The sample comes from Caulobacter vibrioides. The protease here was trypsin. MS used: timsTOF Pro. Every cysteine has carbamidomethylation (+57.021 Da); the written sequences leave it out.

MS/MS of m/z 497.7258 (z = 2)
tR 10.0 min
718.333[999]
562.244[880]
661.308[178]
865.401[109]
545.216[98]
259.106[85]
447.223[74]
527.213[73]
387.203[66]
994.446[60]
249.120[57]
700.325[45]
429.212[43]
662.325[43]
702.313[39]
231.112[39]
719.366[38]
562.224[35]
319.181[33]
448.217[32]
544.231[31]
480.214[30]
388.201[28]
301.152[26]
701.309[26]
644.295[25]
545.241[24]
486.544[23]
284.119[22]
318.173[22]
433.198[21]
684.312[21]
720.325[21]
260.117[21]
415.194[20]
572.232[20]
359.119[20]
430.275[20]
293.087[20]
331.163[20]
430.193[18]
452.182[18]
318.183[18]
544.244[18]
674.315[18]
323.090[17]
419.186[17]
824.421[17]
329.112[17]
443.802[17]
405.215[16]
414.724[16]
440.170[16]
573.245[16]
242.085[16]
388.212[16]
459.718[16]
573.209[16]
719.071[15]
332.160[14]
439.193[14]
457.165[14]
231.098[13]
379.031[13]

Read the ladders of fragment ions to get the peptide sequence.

Charge 2+ and m/z 497.7258 put the neutral mass of the precursor at 993.437 Da.

Starting from water plus a proton (19.018), the y series reads from the C-terminus:
y? 318.173: +299.155 = a gap consistent with L/I + W
y? 447.223: +129.050 = E
y? 562.244: +115.021 = D
y? 661.308: +99.064 = V
y? 718.333: +57.025 = G
y? 865.401: +147.068 = F
Interval from the last y ion to the full peptide (MH+): 129.04 = E

Reading, N- to C-terminus: EFGVDE[gap 299.155] (unresolved stretches are given as masses).

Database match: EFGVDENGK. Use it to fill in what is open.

- NGK: calculated 299.159, observed 299.155
The whole peptide comes to 993.440 Da, against 993.437 measured.

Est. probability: 0.99
Fragment annotation: {"318.173": "y3", "447.223": "y4", "562.244": "y5", "661.308": "y6", "331.163": "y6++", "718.333": "y7", "865.401": "y8", "433.198": "y8++", "301.152": "y3-NH3", "429.212": "y4-H2O", "430.193": "y4-NH3", "544.231": "y5-H2O", "545.216": "y5-NH3", "644.295": "y6-NH3", "700.325": "y7-H2O", "701.309": "y7-NH3", "259.106": "b2-H2O", "415.194": "b4-H2O", "249.120": "a2", "994.446": "precursor", "359.119": "internal-DEN"}